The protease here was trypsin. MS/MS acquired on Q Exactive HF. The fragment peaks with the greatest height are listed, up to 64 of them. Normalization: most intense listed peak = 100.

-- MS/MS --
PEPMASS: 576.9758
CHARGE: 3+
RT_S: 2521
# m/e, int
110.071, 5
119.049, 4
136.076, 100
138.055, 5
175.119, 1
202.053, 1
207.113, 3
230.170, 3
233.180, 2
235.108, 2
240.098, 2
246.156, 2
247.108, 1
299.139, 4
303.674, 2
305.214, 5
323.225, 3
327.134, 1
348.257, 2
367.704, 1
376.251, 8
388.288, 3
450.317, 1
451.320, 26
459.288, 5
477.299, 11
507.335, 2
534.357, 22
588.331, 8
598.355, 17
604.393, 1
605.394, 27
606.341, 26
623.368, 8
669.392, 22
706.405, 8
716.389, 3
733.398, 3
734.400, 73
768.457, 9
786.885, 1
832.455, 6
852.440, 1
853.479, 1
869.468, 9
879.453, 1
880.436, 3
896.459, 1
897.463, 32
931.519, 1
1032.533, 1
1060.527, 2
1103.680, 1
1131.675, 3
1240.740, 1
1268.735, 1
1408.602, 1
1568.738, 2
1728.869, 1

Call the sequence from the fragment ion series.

The precursor has m/z 576.9758 and charge 3+, which gives a neutral mass of 1727.906 Da.

The y series is read from the C-terminus and starts from water plus a proton (19.018):
y1 451.320: +432.302 = K(+304.21)
y2 598.355: +147.035 = M(+15.99)
y3 669.392: +71.037 = A
y4 832.455: +163.063 = Y
Beyond the last y ion, up to the whole peptide (MH+): 896.46 = a gap that this step does not resolve

Here is the b series, read from the N-terminus and starting from a proton (1.007):
b1 376.251: +375.244 = A with the terminal +304.21
b2 477.299: +101.048 = T
b3 606.341: +129.042 = E
b4 734.400: +128.059 = Q
b5 897.463: +163.063 = Y
b6 1060.527: +163.064 = Y
Subtracting water and the last b ion from MH+: 650.38 = a gap that this step does not resolve

The matched peptide is [+304.2071]-ATEQYYAM[+15.9949]K[+304.2071], calculated mass 1727.905 Da.

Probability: 99%
Fragment ions: 451.320 y1, 598.355 y2, 669.392 y3, 832.455 y4, 376.251 b1, 477.299 b2, 606.341 b3, 734.400 b4, 897.463 b5, 1060.527 b6, 534.357 y2-CH4SO, 605.394 y3-CH4SO, 768.457 y4-CH4SO, 931.519 y5-CH4SO, 459.288 b2-H2O, 588.331 b3-H2O, 716.389 b4-H2O, 879.453 b5-H2O, 880.436 b5-NH3, 348.257 a1, 706.405 a4, 869.468 a5, 1032.533 a6, 207.113 internal-YA-CO, 235.108 internal-YA, 299.139 internal-YY-CO, 327.134 internal-YY, 136.076 imm(Y), 305.214 cleaved tag